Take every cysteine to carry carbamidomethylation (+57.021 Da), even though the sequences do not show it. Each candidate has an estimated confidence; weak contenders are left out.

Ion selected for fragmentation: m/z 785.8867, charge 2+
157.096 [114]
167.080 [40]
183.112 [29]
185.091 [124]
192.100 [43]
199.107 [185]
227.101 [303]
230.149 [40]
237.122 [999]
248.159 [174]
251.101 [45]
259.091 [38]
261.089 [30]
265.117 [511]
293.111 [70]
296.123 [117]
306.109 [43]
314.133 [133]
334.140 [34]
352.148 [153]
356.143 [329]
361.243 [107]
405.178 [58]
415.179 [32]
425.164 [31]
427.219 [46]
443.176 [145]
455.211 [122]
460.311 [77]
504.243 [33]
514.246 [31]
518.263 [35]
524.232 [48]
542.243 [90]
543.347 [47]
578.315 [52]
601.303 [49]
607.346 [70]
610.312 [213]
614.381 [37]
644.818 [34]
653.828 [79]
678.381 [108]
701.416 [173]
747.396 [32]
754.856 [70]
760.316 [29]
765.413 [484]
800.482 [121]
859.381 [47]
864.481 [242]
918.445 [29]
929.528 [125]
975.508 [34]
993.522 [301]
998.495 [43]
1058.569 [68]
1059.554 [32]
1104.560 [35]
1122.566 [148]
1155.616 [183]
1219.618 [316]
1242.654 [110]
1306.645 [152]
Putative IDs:
1. TYSPEEVSAM[Oxidation]VLTK [99%]
Chemical formula: C68H111N15O25S; Calculated monoisotopic mass: 1569.7596 Da; Mass error: -0.5 ppm; Cleavages seen: 11 of 13; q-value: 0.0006; Order not fixed by the main ion series: T1-Y2, T13-K14
What each peak is:
248.16	y2 +TK
361.24	y3 +L
460.31	y4 +V
607.35	y5 +M[Oxidation]
678.38	y6 +A
765.41	y7 +S
864.48	y8 +V
993.52	y9 +E
1122.57	y10 +E
1219.62	y11 +P
610.31	y11 2+
1306.65	y12 +S
653.83	y12 2+
265.12	b2 +TY
352.15	b3 +S
230.15	y2-H2O
543.35	y5-CH4SO
614.38	y6-CH4SO
701.42	y7-CH4SO
747.40	y7-H2O
800.48	y8-CH4SO
929.53	y9-CH4SO
975.51	y9-H2O
1058.57	y10-CH4SO
1104.56	y10-H2O
1155.62	y11-CH4SO
578.32	y11-CH4SO 2+
601.30	y11-H2O 2+
1242.65	y12-CH4SO
644.82	y12-H2O 2+
334.14	b3-H2O
237.12	a2
157.10	internal SP-CO
167.08	internal SP-H2O
185.09	internal SP
199.11	internal PE-CO
227.10	internal PE
251.10	internal YS
259.09	internal EE
296.12	internal SPE-H2O
306.11	internal SAM[Oxidation]
314.13	internal SPE
356.14	internal PEE
405.18	internal VSAM[Oxidation]
443.18	internal SPEE
455.21	internal PEEV
542.24	internal PEEVS

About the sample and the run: The protease here was trypsin. The measurements used Q Exactive as the mass spectrometer and HCD for fragmentation.